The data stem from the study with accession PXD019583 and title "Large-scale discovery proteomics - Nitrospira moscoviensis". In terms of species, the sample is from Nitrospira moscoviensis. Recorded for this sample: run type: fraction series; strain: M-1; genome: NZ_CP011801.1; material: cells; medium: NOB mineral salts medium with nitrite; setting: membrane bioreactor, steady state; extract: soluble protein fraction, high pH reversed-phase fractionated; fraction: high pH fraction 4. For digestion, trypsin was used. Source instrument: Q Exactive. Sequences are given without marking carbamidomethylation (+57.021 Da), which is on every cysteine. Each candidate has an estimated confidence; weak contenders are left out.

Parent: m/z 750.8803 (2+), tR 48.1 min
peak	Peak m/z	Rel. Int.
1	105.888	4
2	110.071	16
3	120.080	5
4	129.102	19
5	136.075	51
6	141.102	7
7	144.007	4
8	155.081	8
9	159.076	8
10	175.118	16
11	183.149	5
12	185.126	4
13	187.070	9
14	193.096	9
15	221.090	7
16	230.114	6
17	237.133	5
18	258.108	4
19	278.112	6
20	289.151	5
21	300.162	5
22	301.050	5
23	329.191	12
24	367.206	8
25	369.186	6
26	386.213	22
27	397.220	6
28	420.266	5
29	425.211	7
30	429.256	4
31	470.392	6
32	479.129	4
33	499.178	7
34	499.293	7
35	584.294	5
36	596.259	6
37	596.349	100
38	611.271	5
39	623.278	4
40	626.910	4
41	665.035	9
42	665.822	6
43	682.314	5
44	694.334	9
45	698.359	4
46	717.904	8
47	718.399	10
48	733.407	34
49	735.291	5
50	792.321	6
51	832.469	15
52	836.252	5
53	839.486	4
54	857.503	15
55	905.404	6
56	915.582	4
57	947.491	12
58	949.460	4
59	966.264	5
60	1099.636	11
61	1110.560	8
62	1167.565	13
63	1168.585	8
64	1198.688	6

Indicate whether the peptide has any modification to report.
No, there is none to report.

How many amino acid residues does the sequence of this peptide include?
Residue count: 14.

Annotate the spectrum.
{"110.071": "immonium H", "136.075": "immonium Y", "155.081": "internal GP", "175.118": "y1", "193.096": "internal GY-CO", "221.090": "internal GY", "237.133": "internal VH", "278.112": "internal GYG", "329.191": "y3", "367.206": "y7++", "369.186": "y4-NH3", "386.213": "y4", "499.178": "internal YGYD", "499.293": "y5", "584.294": "y11++", "596.349": "y6", "665.822": "y12++", "694.334": "y13++", "733.407": "y7", "832.469": "y8", "905.404": "b8", "947.491": "y9", "1110.560": "y10", "1167.565": "y11"}

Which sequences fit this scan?
IGYGYDVHPLGPGR (0.99)

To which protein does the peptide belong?
2-C-methyl-D-erythritol 2,4-cyclodiphosphate synthase (ispF, A0A0K2GFY9), residues 3 to 16.

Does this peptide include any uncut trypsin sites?
Zero.